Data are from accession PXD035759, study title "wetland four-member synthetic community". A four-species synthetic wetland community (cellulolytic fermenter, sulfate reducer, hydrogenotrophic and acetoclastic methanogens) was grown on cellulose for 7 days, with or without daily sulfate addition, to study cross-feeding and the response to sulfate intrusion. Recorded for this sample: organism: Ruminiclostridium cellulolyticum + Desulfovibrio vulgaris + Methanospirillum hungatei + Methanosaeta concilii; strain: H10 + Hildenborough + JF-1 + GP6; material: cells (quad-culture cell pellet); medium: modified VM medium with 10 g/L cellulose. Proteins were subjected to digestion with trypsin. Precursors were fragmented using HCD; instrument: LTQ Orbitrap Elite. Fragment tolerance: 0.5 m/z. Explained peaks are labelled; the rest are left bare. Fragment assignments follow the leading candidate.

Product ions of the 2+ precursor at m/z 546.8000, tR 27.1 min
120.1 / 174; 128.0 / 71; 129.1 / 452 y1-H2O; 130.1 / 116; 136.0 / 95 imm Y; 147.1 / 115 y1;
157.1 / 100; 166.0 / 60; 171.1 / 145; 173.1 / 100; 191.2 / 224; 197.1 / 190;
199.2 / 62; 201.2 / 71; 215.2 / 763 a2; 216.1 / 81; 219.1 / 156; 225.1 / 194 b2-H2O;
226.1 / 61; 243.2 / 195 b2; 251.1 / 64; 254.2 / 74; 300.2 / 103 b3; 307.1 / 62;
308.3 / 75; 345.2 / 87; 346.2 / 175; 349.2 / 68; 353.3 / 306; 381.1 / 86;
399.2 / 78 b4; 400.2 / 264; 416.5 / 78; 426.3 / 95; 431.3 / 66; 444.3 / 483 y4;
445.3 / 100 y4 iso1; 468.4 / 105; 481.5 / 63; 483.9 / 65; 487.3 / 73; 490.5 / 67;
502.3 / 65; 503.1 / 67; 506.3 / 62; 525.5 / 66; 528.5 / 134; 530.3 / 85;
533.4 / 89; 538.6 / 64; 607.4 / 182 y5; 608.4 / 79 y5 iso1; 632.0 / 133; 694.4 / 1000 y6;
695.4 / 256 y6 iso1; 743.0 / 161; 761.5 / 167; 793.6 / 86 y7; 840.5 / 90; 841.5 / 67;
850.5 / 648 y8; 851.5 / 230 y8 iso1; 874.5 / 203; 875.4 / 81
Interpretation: ELGVSYPTVK
Confidence: near certain, 99%
Formula: C50H81N11O16; Calculated monoisotopic mass: 1091.5863 Da; Precursor error: -0.8 ppm; Cleavages seen: 6 of 9; Neutral mass: 1091.585 Da